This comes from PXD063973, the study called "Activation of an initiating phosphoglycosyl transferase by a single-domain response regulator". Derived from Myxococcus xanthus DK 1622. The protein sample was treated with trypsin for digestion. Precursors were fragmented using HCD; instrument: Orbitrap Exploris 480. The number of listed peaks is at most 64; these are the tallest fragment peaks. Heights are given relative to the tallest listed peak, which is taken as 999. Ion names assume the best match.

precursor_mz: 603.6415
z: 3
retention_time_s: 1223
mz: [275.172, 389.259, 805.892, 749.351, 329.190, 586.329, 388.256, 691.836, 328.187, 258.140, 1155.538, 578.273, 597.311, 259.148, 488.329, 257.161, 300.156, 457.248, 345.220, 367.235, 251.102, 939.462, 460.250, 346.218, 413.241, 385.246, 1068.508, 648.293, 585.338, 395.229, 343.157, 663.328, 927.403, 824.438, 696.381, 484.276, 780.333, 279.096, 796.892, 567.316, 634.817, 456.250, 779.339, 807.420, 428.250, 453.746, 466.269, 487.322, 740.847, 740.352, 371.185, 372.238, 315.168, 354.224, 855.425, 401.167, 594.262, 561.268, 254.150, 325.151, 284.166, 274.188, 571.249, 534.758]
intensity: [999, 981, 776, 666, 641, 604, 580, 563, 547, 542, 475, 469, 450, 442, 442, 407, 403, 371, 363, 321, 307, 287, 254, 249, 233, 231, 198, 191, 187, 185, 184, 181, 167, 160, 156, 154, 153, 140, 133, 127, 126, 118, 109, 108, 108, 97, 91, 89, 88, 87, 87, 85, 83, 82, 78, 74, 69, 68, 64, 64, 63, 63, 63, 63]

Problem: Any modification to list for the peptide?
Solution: Nope.

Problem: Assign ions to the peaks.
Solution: 274.188 y2, 460.250 y4, 597.311 y5, 696.381 y6, 824.438 y7, 939.462 y8, 1068.508 y9, 534.758 y9++, 1155.538 y10, 578.273 y10++, 634.817 y11++, 663.328 y12++, 691.836 y13++, 749.351 y14++, 805.892 y15++, 855.425 y16++, 484.276 b5, 257.161 y2-NH3, 740.352 y14-H2O++, 796.892 y15-H2O++, 466.269 b5-H2O, 315.168 int. GGLS, 328.187 int. VLD, 740.847 y14-H2O++ iso1

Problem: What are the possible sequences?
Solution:
1. VVLDGGLSEDQVHDAVR	very strong, 99%

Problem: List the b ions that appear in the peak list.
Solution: b5.

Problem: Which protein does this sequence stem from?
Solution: Alkyl hydroperoxide reductase AhpD (ahpD, Q1DC08), residues 144 to 160.

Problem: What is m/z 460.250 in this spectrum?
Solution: It is y4 at m/z 460.250: the last 4 residues (DAVR), charge 1+.

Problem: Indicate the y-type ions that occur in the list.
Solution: y2, y4, y5, y6, y7, y8, y9, y10, y11, y12, y13, y14, y15 and y16.